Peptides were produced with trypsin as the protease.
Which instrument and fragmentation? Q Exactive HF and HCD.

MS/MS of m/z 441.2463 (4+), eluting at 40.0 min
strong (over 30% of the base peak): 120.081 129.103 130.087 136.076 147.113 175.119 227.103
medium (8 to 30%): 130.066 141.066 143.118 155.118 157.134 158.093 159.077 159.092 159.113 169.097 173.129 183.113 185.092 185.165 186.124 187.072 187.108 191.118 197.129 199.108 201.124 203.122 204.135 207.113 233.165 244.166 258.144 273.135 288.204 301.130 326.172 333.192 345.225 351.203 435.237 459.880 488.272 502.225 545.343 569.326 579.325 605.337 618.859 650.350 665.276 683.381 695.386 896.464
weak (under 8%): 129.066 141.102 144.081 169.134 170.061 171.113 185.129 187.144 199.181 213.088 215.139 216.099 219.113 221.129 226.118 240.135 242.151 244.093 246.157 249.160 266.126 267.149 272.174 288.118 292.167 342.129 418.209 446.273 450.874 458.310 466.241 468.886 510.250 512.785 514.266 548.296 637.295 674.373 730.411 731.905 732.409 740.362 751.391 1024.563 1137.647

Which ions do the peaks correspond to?
147.113 y1 | 204.135 y2 | 351.203 y3 | 514.266 y4 | 740.362 y6 | 896.464 y7 | 1024.563 y8 | 512.785 y8++ | 1137.647 y9 | 569.326 y9++ | 618.859 y10++ | 683.381 y11++ | 731.905 y12++ | 488.272 y12+++ | 185.129 b2 | 129.103 y1-H2O | 130.087 y1-NH3 | 186.124 y2-H2O | 187.108 y2-NH3 | 333.192 y3-H2O | 674.373 y11-H2O++ | 157.134 a2 | 326.172 PEV internal | 342.129 DPE internal | 120.081 Imm-F | 136.076 Imm-Y | 732.409 y12++ isotope

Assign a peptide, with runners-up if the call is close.
1. LADPEVLKRPEYFGK, probability 0.99

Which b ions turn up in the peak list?
b2.

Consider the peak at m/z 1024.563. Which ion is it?
m/z 1024.563 is identified as y8, representing the last 8 residues (KRPEYFGK), charge 1+.